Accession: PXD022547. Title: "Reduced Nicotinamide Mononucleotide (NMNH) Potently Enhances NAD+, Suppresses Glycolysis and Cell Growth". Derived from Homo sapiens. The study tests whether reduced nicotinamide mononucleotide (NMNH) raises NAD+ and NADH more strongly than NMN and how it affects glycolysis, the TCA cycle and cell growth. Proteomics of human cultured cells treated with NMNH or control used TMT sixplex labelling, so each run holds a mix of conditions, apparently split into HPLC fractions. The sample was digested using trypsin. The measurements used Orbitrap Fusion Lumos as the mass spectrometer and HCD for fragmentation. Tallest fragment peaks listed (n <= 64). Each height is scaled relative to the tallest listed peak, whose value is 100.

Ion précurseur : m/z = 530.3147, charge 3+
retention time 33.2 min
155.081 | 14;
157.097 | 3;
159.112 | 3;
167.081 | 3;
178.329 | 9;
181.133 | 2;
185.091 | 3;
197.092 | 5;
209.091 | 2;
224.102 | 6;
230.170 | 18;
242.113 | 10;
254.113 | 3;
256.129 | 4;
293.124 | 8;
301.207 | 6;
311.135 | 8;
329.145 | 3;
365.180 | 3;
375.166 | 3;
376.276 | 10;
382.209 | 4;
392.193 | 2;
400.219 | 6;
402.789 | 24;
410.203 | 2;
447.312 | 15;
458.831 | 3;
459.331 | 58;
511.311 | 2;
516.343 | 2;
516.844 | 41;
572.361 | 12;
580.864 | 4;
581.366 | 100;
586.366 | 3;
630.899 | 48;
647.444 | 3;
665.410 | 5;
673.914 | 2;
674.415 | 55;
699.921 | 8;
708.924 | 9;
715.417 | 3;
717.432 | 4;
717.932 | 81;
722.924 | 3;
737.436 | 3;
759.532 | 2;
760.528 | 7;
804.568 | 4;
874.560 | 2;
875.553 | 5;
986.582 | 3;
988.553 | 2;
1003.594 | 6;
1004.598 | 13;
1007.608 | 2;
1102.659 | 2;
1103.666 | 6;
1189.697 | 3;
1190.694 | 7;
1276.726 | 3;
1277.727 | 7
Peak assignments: 376.276 = y1; 447.312 = y2; 804.568 = y3; 402.789 = y3²⁺; 459.331 = y4²⁺; 516.844 = y5²⁺; 581.366 = y6²⁺; 630.899 = y7²⁺; 674.415 = y8²⁺; 717.932 = y9²⁺; 511.311 = y10³⁺; 155.081 = b2; 242.113 = b3; 329.145 = b4; 572.361 = y6-H2O²⁺; 665.410 = y8-H2O²⁺; 708.924 = y9-H2O²⁺; 224.102 = b3-H2O; 311.135 = b4-H2O; 410.203 = b5-H2O; 157.097 = internal PS-CO; 167.081 = internal PS-H2O; 185.091 = internal PS; 715.417 = internal EDIK[+229.1629]; 230.170 = intact tag
Call: GPSSVEDIK[+229.1629]AK[+229.1629] [high]
Mods: a TMT 6/10/11-plex tag on K9 and a TMT 6/10/11-plex tag on K11 | Elemental formula: C64[13C]8H123N15[15N]2O22 | Mass error: -0.9 ppm | Backbone bonds with an ion: 10 of 10 | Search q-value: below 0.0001 | Protein's organism: Homo sapiens | Observed mass: 1587.922 Da